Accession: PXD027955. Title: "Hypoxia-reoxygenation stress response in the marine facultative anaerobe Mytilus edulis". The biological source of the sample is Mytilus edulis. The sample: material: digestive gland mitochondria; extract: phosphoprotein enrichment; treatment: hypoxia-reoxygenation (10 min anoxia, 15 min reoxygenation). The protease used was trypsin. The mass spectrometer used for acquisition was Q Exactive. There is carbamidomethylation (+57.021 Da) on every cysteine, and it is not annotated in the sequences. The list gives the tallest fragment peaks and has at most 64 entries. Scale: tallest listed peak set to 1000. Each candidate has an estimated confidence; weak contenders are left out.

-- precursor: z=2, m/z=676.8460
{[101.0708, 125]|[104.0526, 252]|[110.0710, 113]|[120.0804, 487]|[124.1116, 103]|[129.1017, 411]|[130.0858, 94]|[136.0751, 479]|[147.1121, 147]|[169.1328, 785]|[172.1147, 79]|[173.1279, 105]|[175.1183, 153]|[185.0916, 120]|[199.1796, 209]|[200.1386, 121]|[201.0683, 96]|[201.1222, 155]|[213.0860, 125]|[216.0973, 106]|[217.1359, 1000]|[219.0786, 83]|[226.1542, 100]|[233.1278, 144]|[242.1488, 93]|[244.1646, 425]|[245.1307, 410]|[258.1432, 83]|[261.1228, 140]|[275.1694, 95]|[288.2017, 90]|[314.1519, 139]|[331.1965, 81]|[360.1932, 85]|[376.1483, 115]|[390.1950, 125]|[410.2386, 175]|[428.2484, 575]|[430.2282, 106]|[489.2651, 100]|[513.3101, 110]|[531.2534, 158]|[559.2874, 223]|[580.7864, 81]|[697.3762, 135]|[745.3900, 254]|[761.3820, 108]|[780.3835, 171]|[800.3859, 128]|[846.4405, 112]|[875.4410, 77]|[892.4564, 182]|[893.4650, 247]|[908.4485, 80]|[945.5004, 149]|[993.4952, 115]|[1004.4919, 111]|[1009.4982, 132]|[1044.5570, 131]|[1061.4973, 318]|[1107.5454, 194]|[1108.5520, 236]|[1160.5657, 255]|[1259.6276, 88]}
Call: IMNTFSVMPSPK selected as M+1
Confidence in the match: fair, 80%
Also possible: IM(+15.99)VTFSVMPSPK (speculative, 5%); something else (speculative, 15%)
Observed mass: 1351.677 Da (M+1 peak)
What each peak is (best match):
a2+: 217.14
y4+: 428.25
imm F: 120.08
y2+: 244.16
y1-H2O+: 129.10
b2+: 245.13
y7+: 745.39
imm M: 104.05
y8+ 13C: 893.47
y10+ 13C: 1108.55
y5+: 559.29
y10+: 1107.55
y8+: 892.46
y4-H2O+: 410.24
y1+: 147.11
y9+: 993.50
y2-H2O+: 226.15
y1-NH3+: 130.09
y3+: 331.20